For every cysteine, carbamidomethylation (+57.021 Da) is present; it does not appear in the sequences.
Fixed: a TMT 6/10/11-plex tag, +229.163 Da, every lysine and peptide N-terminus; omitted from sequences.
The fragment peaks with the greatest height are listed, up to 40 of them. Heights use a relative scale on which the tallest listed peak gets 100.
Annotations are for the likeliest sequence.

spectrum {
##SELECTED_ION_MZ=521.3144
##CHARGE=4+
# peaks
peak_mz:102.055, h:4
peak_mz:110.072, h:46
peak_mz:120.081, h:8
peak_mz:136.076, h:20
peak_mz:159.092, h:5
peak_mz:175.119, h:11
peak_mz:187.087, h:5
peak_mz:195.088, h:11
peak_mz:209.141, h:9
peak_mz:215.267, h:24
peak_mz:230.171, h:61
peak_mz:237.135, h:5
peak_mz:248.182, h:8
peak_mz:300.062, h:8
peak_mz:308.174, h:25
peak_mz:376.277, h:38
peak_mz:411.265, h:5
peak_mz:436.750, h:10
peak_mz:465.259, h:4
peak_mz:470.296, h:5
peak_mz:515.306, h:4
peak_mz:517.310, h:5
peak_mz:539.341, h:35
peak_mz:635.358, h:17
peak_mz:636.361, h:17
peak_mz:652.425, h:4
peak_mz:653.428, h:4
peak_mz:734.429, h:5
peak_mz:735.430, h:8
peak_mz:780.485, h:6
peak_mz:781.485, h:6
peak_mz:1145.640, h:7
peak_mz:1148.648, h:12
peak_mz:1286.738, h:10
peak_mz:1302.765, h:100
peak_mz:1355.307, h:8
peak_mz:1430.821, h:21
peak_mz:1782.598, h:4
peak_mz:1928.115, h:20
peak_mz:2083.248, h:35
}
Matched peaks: 376.277 y1, 539.341 y2, 652.425 y3, 780.485 y4, 517.310 b2, 1302.765 b7, 1430.821 b8, 515.306 b9(3+), 102.055 Imm-E, 136.076 Imm-Y, 230.171 tag ion
Sequences that fit:
1. RMELKADQLYK [99%]
PTMs: only the fixed ones; Theoretical neutral mass: 2081.2276 Da; Share of listed intensity explained: 47%; Bond coverage: 5 of 10; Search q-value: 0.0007; Neutral mass: 2081.228 Da; Residues the ladder does not order: R1-M2, E3-D7

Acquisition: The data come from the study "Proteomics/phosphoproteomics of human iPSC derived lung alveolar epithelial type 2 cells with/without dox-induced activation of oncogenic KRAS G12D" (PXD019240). Biological source: Homo sapiens. Sample conditions: strain: iPSC line with NKX2-1 GFP and SFTPC tdTomato reporters; material: iPSC-derived alveolar epithelial type 2 cells; genotype: doxycycline-inducible KRAS G12D in AAVS1; extract: whole proteome; tmt mix: doxycycline vs vehicle. Protease for the digest: trypsin. Mass spectrometer used: Q Exactive HF-X. Multiply charged fragments may be listed at their singly charged m/z, since the data were charge-deconvoluted.